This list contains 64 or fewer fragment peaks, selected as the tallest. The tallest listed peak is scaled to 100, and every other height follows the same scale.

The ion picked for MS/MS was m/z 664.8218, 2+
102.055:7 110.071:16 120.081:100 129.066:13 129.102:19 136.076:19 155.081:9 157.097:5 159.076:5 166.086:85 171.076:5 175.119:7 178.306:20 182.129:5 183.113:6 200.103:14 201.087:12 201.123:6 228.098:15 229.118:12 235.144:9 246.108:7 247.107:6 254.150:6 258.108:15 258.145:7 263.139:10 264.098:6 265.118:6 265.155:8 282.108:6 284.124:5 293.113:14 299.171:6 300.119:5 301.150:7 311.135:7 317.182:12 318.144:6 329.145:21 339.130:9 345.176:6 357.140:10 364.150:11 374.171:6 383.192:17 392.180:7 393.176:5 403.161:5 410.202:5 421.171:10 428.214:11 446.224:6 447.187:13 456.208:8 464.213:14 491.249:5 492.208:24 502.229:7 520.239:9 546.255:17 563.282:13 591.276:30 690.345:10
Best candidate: AGAEYVVESTGVF (0.99)
Calculated mass: 1327.6296 Da
Precursor mass error: -0.4 ppm
Bonds covered: 8 of 12
Precursor neutral mass: 1327.629 Da
Cleavage: one end was not made by the enzyme
Order not fixed by the main ion series: A1-G2, E8-G11
Annotation: y1 (166.086), y2 (265.155), b2 (129.066), b3 (200.103), b4 (329.145), b5 (492.208), b6 (591.276), b7 (690.345), b4-H2O (311.135), a4 (301.150), a5 (464.213), a6 (563.282), int GV-CO (129.102), int GV (157.097), int TG (159.076), int AE (201.087), int VE-CO (201.123), int STG-H2O (228.098), int VE (229.118), int YV-CO (235.144), int STG (246.108), int GAE (258.108), int TGV (258.145), int YV (263.139), int EY-CO (265.118), int EY (293.113), int STGV (345.176), int AEY (364.150), int EYV-H2O (374.171), int EYV (392.180), int GAEY (421.171), int EYVV (491.249), imm E (102.055), imm F (120.081), imm Y (136.076)

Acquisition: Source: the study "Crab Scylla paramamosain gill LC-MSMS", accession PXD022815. Organism: Scylla paramamosain. Peptides were produced with trypsin as the protease. The mass spectrometer used was Orbitrap Fusion Lumos, with HCD as the fragmentation method.